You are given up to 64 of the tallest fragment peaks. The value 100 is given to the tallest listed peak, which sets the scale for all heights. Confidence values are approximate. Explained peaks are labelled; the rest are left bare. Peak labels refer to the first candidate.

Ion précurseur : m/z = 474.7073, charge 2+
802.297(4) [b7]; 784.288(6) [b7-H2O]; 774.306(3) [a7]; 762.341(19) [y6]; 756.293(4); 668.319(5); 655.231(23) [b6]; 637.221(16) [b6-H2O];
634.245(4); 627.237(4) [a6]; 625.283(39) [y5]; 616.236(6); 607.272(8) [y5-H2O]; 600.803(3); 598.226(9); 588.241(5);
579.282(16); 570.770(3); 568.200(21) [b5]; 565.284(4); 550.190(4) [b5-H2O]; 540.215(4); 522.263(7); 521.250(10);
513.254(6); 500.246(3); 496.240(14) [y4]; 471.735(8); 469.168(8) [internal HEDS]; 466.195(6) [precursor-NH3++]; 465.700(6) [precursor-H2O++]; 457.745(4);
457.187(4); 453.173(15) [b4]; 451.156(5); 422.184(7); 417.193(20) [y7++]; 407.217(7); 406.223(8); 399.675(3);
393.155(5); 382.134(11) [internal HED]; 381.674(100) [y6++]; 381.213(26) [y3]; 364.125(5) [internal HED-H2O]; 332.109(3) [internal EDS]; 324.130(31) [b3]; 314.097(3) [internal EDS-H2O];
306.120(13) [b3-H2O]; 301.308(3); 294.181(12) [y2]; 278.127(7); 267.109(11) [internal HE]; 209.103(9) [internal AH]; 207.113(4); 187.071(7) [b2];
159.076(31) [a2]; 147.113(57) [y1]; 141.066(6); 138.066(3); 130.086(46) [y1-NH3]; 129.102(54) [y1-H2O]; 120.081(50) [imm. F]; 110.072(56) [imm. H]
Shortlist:
* DAHEDSFK (prob. 99%)
Modifications: none; Chemical formula: C40H57N11O16; Calculated monoisotopic mass: 947.3985 Da; Precursor error: +1.7 ppm; Bonds covered: 7 of 7; Source protein: Spectrin alpha chain, non-erythrocytic 1 (Sptan1, P16546); Protein's organism: Mus musculus; Neutral mass: 947.400 Da; Residues the ladder does not order: none

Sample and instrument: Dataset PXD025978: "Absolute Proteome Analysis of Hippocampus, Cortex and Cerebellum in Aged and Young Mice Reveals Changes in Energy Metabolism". Sample organism: Mus musculus. Brain regions lysed in SDS; MED FASP digestion with LysC then trypsin without cysteine alkylation; LC-MS/MS on Q Exactive HF; MaxQuant analysis with total protein approach quantification. Experimental condition: strain: C57BL/10J; extract: SDS lysate, MED FASP LysC and trypsin digest. Digestion was done with trypsin. Mass spectrometer: Q Exactive HF. Fragmentation method: HCD.